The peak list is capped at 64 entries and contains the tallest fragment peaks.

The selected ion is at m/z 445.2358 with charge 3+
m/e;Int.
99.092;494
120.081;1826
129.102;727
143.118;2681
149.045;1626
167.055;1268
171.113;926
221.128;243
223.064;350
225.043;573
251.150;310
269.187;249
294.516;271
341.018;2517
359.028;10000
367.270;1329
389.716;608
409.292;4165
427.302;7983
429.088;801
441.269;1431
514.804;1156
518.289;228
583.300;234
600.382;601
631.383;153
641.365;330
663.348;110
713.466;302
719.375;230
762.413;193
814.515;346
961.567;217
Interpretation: APGFAQMLKDGAK (prob. 0.90)
Molecular formula: C59H96N16O17S
Monoisotopic mass: 1332.6860 Da
Intensity explained: 8%
Cleavages seen: 4 of 12
Precursor neutral mass: 1332.686 Da
Residues whose order the peaks leave open: A1-P2, G3-Q6, K9-K13
Annotated peaks: 120.081 [imm(F)] | 129.102 [y1-H2O] | 518.289 [y5] | 583.300 [y11 2+] | 631.383 [y6] | 762.413 [y7]

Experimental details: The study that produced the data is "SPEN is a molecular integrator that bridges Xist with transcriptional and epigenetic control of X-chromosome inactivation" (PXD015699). Species: Mus musculus. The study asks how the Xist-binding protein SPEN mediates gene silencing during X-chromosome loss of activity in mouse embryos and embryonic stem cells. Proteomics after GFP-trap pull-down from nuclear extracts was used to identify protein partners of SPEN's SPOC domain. Conditions of this sample: material: nuclear extract; extract: GFP-trap immunoprecipitate. The digesting enzyme was trypsin. How were the spectra acquired? On Q Exactive HF-X, using HCD.